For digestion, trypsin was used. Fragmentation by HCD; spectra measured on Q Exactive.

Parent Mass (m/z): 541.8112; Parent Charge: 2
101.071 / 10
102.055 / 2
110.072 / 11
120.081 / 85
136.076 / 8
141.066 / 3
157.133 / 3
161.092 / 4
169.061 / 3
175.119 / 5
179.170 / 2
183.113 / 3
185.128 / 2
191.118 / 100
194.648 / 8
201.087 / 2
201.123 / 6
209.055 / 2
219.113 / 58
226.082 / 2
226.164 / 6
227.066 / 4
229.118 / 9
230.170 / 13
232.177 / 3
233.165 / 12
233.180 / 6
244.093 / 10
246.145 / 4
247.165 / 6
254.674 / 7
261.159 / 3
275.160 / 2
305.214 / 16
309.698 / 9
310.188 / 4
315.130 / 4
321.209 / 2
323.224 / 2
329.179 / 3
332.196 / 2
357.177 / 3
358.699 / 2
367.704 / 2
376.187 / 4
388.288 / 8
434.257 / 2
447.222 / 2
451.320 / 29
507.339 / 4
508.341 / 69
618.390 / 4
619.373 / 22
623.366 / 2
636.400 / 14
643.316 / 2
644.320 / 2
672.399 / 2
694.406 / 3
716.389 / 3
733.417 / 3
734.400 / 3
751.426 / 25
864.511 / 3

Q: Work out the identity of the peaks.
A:
101.071,immonium Q
120.081,immonium F
191.118,a2
201.123,int. ID-28
219.113,b2
229.118,int. ID
233.165,int. FI-28
244.093,int. DQ
261.159,int. FI
305.214,tag ion
332.196,b3
357.177,int. IDQ
367.704,y4-17^2+
376.187,int. FID
447.222,b4
451.320,y1
508.341,y2
618.390,y3-18
619.373,y3-17
636.400,y3
733.417,y4-18
734.400,y4-17
751.426,y4
864.511,y5

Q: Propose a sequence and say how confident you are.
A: AFIDQGK(tmtpro)
ID confidence: 98%
Alternative assignments: none

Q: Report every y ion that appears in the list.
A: y1, y2, y3, y4 and y5.

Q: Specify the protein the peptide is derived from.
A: GTP:AMP phosphotransferase AK3, mitochondrial (AK3, Q9UIJ7), residues 58 to 64.